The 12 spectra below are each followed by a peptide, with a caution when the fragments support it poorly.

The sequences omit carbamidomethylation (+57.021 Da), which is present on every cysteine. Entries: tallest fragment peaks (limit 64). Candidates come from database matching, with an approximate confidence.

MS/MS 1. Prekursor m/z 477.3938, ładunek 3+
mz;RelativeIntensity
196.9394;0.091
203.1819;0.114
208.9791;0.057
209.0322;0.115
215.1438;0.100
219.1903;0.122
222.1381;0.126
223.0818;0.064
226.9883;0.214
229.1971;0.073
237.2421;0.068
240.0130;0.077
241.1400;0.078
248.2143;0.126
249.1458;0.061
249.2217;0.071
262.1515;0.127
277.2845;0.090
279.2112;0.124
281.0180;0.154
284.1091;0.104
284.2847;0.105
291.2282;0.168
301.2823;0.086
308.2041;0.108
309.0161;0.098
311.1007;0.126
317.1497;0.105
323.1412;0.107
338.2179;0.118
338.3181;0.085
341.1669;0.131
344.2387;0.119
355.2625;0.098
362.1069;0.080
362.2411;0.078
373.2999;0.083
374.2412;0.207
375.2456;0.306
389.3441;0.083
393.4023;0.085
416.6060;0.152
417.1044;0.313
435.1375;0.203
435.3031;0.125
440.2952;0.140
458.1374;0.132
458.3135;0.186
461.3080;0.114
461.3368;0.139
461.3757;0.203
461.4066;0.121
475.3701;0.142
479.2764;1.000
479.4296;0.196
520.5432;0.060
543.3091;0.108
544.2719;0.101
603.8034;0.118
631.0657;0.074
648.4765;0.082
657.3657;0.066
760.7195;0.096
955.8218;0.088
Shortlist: not identified

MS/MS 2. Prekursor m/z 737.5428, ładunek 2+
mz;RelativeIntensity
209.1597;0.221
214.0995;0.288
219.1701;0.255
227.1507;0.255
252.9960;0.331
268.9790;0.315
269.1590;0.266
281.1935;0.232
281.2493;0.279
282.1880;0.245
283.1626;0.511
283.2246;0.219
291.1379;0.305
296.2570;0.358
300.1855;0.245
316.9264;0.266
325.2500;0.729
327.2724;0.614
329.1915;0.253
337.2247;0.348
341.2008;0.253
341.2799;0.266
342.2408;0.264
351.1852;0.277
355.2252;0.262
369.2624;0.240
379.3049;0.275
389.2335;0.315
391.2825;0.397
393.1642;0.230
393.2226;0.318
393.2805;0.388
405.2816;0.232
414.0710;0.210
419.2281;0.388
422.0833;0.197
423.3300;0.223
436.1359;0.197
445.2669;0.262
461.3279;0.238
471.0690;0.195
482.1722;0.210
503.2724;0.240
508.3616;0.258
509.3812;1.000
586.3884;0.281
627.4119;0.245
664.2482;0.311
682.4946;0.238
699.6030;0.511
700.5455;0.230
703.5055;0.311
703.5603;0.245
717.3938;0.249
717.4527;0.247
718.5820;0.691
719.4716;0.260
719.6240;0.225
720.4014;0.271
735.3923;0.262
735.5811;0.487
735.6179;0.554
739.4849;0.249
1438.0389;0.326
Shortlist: unassigned

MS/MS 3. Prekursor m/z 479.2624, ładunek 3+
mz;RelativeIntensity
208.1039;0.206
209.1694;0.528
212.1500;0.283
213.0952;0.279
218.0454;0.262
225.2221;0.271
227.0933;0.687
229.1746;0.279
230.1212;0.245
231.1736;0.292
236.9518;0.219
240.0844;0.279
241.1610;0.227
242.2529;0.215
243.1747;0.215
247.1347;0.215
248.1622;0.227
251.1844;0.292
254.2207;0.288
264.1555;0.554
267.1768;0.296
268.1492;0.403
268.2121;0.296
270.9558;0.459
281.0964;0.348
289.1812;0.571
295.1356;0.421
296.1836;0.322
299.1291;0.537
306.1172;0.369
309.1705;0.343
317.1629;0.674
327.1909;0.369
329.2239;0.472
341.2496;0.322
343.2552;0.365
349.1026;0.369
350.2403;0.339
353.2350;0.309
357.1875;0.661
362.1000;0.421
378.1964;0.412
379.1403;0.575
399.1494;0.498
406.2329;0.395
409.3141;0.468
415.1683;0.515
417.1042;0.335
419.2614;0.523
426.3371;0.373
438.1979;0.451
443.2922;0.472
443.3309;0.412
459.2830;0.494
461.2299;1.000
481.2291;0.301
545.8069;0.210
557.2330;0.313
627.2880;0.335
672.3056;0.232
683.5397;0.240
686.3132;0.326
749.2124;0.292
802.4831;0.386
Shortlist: unknown

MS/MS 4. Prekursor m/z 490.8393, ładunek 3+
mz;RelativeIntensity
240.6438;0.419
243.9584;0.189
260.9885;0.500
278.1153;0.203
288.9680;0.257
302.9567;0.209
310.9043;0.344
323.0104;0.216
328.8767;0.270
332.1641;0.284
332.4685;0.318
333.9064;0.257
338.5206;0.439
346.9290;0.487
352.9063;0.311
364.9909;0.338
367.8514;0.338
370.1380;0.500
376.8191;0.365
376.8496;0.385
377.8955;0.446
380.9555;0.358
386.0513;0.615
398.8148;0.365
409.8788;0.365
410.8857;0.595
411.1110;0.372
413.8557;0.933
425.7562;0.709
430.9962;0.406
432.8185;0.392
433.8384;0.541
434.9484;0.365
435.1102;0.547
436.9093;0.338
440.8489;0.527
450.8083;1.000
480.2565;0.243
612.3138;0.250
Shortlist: none found

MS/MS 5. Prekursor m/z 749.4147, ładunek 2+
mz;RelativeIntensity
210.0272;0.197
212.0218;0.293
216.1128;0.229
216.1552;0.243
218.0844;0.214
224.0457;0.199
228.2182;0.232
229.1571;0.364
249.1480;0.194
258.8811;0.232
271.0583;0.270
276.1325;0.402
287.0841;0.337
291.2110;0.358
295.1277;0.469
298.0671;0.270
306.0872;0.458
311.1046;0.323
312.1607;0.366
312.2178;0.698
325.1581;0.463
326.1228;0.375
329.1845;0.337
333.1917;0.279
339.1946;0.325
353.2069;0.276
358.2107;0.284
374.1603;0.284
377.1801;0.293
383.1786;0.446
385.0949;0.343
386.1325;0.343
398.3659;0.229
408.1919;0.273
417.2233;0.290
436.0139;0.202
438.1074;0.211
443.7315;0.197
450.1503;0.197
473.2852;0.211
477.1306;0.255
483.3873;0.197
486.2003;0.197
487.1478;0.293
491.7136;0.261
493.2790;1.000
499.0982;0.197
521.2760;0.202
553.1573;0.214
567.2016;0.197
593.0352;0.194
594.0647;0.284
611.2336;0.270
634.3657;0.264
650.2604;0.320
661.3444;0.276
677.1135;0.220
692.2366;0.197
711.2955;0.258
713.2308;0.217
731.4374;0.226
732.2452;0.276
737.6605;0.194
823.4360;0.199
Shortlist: no peptide assigned

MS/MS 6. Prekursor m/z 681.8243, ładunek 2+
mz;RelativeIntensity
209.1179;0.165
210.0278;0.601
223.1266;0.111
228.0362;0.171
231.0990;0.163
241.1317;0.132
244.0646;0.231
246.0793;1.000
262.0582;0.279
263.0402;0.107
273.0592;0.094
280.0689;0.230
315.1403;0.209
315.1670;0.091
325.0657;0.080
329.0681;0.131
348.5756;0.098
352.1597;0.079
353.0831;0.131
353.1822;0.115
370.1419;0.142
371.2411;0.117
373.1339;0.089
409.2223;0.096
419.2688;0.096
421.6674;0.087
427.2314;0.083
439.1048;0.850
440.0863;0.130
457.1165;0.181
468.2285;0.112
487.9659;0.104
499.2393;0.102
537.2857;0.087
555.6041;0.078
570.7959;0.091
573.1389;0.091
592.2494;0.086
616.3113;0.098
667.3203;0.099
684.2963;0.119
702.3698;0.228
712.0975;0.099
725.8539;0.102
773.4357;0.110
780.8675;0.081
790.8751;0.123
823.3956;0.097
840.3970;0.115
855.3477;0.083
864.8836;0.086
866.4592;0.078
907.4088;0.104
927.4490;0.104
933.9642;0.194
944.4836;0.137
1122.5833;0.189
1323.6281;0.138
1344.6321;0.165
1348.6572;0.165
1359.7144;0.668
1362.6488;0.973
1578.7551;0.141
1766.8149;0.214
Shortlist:
1. (-17.03)-QEKYEPSEEIK - 0.60
Peak assignments:
  702.3698 y6
  1122.5833 y9
  1362.6488 p

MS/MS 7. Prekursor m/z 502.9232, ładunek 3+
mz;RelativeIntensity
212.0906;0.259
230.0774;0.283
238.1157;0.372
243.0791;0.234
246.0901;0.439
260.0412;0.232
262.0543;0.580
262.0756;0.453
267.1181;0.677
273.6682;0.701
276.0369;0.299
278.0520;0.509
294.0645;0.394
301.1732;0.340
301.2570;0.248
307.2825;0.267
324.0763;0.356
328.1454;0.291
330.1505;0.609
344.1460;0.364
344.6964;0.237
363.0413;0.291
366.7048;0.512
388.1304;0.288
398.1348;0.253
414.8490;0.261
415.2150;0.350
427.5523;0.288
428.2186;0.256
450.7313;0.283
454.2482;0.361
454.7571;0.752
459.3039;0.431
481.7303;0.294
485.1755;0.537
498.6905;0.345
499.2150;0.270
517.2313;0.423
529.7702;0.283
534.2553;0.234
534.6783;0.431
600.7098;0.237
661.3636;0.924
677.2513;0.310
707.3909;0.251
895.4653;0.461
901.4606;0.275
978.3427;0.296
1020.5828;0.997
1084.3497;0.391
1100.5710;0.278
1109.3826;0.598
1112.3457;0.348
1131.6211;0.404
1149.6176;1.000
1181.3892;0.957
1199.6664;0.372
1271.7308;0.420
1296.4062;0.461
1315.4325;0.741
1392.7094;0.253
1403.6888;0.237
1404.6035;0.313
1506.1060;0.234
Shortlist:
1. NDQELFRNELTK - 0.90
Molecular formula: C64H103N19O23 | Monoisotopic mass: 1505.7474 Da | Matched intensity: 13% | Cleavages seen: 5 of 11
Peak assignments:
  454.2482 y7 2+
  1020.5828 y8
  1149.6176 y9
  1392.7094 y11
  230.0774 b2
  1131.6211 y9-H2O

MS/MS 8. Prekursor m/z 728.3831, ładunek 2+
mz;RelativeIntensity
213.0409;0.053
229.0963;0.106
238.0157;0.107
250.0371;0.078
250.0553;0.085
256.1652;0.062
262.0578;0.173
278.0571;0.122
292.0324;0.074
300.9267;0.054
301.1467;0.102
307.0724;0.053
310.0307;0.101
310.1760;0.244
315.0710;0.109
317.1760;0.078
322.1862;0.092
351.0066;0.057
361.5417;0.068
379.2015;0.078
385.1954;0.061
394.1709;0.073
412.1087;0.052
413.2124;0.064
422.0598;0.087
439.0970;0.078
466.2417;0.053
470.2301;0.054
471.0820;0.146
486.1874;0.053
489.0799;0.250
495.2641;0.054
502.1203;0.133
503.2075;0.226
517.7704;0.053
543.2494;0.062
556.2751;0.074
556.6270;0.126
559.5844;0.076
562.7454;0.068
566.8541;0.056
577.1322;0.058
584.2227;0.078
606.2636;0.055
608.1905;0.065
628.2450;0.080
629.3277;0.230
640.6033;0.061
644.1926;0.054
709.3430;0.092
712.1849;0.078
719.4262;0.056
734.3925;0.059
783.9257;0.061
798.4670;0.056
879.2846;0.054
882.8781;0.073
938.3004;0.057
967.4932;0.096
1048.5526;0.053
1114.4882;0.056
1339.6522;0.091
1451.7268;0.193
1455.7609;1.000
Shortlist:
1. SRTGNLPVYSAYK - 0.60
Peak assignments:
  310.1760 y2
  629.3277 b6
  1455.7609 p

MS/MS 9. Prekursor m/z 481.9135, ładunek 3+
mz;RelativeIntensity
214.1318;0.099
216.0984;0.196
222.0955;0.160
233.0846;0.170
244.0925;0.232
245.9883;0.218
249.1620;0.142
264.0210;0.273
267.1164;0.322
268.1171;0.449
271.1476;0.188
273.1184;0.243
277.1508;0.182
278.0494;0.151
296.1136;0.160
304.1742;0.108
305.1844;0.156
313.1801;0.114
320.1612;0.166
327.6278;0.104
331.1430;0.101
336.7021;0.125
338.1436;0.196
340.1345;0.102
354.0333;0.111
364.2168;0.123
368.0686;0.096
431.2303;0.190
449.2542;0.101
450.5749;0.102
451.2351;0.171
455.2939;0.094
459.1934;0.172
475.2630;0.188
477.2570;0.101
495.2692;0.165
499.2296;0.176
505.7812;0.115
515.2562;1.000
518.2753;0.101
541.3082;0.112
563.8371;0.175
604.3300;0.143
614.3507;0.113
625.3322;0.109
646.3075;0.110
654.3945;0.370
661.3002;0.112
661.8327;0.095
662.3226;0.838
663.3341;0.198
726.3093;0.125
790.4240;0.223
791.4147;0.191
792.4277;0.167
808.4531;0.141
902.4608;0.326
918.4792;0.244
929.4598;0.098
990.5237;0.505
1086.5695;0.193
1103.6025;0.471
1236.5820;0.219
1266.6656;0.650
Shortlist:
1. SMNTNELIHVSAK - 0.90
Molecular formula: C60H102N18O21S | Monoisotopic mass: 1442.7188 Da | Matched intensity: 7% | Cleavages seen: 4 of 12
Peak assignments:
  305.1844 y3
  541.3082 y5
  654.3945 y6
  505.7812 y9 2+
  604.3300 y11-H2O 2+

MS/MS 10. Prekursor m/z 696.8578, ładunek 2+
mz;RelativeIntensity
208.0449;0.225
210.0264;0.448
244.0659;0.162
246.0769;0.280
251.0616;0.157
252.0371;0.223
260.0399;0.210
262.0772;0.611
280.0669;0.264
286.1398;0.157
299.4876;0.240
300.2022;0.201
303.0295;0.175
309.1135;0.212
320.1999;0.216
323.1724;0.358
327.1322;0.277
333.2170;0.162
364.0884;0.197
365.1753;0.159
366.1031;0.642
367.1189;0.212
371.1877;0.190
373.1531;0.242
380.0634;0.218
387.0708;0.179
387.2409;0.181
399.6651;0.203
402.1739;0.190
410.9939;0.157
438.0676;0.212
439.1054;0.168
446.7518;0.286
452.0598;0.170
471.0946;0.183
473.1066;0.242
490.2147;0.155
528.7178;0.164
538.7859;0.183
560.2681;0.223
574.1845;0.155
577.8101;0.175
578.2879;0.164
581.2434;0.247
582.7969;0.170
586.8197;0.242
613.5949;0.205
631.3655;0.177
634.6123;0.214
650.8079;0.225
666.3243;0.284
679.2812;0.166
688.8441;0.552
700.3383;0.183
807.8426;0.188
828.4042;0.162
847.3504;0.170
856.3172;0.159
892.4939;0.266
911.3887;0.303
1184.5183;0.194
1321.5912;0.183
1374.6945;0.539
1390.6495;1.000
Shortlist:
1. QTGVDPDYITRK - 0.60
Peak assignments:
  892.4939 y7
  446.7518 y7 2+
  387.2409 y3-NH3

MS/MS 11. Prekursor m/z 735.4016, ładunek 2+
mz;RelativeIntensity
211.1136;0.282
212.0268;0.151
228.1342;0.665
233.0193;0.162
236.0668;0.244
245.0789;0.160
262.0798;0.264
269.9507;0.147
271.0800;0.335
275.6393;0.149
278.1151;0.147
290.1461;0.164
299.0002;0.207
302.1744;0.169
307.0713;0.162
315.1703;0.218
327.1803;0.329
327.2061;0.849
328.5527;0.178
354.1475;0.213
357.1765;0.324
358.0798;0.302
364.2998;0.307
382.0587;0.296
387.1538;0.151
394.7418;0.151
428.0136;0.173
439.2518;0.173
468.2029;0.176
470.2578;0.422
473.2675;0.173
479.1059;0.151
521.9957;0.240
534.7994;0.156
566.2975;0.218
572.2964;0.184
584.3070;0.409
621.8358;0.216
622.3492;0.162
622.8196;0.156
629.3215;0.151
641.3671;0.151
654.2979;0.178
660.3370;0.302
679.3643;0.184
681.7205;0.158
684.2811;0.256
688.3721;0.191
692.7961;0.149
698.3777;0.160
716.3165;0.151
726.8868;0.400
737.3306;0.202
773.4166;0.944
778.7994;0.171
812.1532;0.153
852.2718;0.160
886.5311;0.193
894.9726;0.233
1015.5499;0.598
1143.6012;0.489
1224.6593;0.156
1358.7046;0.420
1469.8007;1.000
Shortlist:
1. LNVQEIIEDLQR - 0.99
Molecular formula: C63H108N18O22 | Monoisotopic mass: 1468.7886 Da | Matched intensity: 41% | Cleavages seen: 6 of 11
Peak assignments:
  660.3370 y5
  773.4166 y6
  1015.5499 y8
  1143.6012 y9
  572.2964 y9 2+
  621.8358 y10 2+
  228.1342 b2
  327.2061 b3
  584.3070 b5
  1224.6593 y10-H2O
  566.2975 b5-H2O
  679.3643 b6-H2O
  726.8868 p-NH3 2+
  1469.8007 p
  357.1765 int(VQE)

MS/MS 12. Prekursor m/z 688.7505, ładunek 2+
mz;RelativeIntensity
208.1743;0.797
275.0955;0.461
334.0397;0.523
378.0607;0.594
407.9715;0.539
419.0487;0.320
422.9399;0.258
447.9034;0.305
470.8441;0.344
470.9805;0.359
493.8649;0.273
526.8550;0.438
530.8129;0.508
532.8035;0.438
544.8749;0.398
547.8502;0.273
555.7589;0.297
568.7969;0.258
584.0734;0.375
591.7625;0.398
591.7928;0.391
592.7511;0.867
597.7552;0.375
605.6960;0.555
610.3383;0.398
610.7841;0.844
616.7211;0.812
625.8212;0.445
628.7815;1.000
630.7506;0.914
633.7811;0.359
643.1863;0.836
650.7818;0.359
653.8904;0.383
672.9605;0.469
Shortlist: unassigned

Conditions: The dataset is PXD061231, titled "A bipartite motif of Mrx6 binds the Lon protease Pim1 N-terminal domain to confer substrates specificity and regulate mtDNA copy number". Derived from Saccharomyces cerevisiae. Proteolysis was carried out with trypsin. Tandem mass spectra were obtained on impact II. Note that fragments of known charge are reported as if singly charged.